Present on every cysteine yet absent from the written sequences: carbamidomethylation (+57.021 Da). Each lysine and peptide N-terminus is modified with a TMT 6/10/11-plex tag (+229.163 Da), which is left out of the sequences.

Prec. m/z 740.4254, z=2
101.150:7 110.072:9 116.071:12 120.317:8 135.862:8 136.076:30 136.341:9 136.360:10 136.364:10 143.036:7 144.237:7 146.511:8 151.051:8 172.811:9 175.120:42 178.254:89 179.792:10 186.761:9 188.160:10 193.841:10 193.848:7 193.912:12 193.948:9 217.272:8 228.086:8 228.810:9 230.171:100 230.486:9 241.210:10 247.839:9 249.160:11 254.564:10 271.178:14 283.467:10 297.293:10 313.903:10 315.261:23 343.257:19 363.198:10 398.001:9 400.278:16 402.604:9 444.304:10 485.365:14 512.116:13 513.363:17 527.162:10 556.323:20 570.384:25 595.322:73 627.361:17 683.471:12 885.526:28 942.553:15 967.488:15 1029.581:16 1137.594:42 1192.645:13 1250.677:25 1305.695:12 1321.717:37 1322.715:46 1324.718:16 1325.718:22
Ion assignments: [(175.12, "y1 +R"), (595.32, "y5"), (967.49, "y9"), (1137.59, "y11 +GL"), (343.26, "b1 +I"), (400.28, "b2 +G"), (513.36, "b3 +L"), (570.38, "b4 +G"), (683.47, "b5 +L"), (885.53, "b7 +SD"), (942.55, "b8 +G"), (1029.58, "b9 +S"), (1192.65, "b10 +Y"), (271.18, "y2-NH3"), (315.26, "a1"), (485.37, "a3"), (136.08, "Imm-Y"), (230.17, "intact tag")]
Plausible peptides:
* IGLGLSDGSYLR (prob. 99%)
Modified residues: only the fixed ones | Elemental formula: C63[13C]4H111N16[15N]O20 | Theoretical neutral mass: 1478.8296 Da | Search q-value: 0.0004 | From protein: Sulfatase (Dhaf_3211, B8G1H8) | Location: 395-406 | Taxon: Desulfitobacterium hafniense | Precursor neutral mass: 1478.836 Da | Order taken from the database: S6-D7

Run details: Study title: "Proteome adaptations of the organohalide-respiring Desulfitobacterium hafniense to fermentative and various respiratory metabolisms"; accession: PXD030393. The sample material stems from Desulfitobacterium hafniense DCB-2. Desulfitobacterium hafniense strain DCB-2 was grown in six conditions (pyruvate fermentation and five respiratory combinations of electron donors: pyruvate, lactate, H2; and acceptors: fumarate, the organohalide 3-chloro-4-hydroxyphenylacetate) to identify proteins linked to each energy metabolism. Triplicate cultures (18 samples) were split over two TMT10plex sets with a pooled bridge channel, each set fractionated into 12 OFF-Gel fractions. Experimental condition: strain: DCB-2; material: cells; extract: OFF-Gel peptide fraction; fraction: 04. enzyme=trypsin. Spectra from Orbitrap Fusion Lumos, fragmentation method HCD.